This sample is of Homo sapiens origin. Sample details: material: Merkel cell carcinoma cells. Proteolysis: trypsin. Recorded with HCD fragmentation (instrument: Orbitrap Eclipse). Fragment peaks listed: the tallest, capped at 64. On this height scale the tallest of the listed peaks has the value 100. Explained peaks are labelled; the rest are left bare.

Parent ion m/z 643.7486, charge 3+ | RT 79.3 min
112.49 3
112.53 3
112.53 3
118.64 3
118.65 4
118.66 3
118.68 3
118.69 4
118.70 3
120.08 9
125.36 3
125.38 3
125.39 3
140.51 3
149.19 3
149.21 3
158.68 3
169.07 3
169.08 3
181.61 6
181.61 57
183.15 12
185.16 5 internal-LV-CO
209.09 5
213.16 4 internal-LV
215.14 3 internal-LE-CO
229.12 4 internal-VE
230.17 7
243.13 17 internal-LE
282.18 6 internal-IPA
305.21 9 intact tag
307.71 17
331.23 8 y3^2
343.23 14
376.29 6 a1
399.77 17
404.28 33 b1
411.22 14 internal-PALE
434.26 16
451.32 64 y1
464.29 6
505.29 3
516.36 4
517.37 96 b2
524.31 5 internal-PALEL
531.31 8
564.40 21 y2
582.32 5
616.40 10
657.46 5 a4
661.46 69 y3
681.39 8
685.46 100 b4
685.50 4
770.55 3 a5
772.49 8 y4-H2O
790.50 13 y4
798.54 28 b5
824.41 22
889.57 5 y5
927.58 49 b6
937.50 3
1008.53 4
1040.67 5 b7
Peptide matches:
- (+304.21)-VIPALELVEPIK(+304.21) (prob. 0.99)
Modified residues: a TMTpro tag on the N-terminus and a TMTpro tag on K12 | Chemical formula: C79[13C]14H159N15[15N]4O23 | Precursor mass error: +1.7 ppm | Intensity explained: 67% | Cleavages seen: 10 of 11 | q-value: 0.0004 | Protein match: Prosaposin (PSAP, P07602) | Position in protein: 292-303 | Measured neutral mass: 1928.224 Da | Peptide ends: one end was not made by the enzyme